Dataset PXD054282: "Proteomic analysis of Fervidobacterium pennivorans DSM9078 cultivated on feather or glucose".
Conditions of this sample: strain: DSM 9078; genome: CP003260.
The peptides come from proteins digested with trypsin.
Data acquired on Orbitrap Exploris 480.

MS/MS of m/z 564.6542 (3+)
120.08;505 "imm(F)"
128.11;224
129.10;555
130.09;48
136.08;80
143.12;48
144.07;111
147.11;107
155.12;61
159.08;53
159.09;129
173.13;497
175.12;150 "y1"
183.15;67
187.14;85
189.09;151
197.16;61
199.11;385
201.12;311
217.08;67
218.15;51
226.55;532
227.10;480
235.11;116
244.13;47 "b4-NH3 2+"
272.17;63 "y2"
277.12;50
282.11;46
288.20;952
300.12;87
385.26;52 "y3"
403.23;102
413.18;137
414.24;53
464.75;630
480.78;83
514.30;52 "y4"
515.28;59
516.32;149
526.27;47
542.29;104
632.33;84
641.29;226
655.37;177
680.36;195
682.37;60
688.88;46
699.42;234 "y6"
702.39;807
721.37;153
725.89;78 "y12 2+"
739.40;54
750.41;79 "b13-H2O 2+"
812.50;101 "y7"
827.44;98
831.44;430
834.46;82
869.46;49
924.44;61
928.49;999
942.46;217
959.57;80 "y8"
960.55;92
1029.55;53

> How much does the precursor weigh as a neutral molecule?
That works out to 1690.941 Da: (m/z − 1.00728) × 3.

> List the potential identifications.
- KIDFTQFIGKELPR - 0.99
Apparently also in the isolation window: VTPEWLDIR, charge 2, m/z 564.81; its peaks: b2 201.12, y2 288.20, y3 403.23, y4 516.32, y5 702.39, y6 831.44, y7 928.49